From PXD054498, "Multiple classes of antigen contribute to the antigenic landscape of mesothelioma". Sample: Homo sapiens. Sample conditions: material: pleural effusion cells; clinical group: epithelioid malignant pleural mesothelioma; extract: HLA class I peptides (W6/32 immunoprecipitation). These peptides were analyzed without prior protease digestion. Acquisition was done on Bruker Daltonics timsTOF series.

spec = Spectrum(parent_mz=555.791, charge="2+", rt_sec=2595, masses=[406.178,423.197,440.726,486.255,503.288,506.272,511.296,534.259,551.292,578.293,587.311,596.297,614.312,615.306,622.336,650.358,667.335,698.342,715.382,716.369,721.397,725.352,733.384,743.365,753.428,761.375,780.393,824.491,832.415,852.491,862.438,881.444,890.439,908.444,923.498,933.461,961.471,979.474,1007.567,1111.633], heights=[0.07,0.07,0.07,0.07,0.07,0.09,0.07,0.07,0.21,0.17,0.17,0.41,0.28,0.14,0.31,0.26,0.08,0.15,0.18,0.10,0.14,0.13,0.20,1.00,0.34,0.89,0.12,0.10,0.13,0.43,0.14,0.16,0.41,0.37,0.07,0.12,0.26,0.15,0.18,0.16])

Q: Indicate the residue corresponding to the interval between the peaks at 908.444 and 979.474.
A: With a residue mass of 71.037, alanine (A) matches the gap of 71.030.

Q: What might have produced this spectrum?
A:
* EEVKQFFAL, probability 99%

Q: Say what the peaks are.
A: int QFF (423.197) | b4 (486.255) | int VKQF (503.288) | int KQFF (551.292) | b5-H2O (596.297) | b5 (614.312) | b5 M+1 (615.306) | a6 (733.384) | b6-H2O (743.365) | y6 (753.428) | b6 (761.375) | y7 (852.491) | b7-H2O (890.439) | b7 (908.444) | b8-H2O (961.471) | b8 (979.474)

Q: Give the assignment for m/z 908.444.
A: The peak at m/z 908.444 belongs to b7, i.e. the first 7 residues (EEVKQFF), charge 1+.